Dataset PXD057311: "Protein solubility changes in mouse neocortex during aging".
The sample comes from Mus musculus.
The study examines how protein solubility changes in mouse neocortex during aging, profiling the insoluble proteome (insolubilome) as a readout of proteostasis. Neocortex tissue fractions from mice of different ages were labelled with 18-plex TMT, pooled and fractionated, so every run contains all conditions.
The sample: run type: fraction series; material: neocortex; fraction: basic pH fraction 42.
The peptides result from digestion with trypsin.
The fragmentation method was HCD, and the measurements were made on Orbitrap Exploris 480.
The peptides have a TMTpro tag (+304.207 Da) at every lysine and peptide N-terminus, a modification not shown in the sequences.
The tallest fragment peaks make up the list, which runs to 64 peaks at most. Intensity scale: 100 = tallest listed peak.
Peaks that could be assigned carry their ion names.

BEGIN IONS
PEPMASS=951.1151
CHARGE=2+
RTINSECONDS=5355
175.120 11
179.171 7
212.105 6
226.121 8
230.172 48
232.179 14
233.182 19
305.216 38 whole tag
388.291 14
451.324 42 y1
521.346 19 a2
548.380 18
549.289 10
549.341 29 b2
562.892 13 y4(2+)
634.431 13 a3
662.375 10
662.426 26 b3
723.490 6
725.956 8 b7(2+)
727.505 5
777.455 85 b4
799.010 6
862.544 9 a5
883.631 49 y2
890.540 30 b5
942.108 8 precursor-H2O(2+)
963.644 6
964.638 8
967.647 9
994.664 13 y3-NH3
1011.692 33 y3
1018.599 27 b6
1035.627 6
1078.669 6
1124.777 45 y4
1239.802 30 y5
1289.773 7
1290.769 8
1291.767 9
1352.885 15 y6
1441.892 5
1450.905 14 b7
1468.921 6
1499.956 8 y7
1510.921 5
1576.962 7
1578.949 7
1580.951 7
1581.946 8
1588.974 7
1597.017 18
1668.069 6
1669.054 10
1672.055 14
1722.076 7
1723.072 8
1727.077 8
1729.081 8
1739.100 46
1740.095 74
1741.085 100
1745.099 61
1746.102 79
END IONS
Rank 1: PFLDIQKK - 99%
PTMs: only the fixed ones
Elemental formula: C71[13C]21H152N14[15N]6O21
Monoisotopic mass: 1900.1968 Da
Precursor error: +9.9 ppm
Bond coverage: 7 of 7
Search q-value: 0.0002
Species: Mus musculus
Observed mass: 1900.216 Da
Order not shown by the fragments: none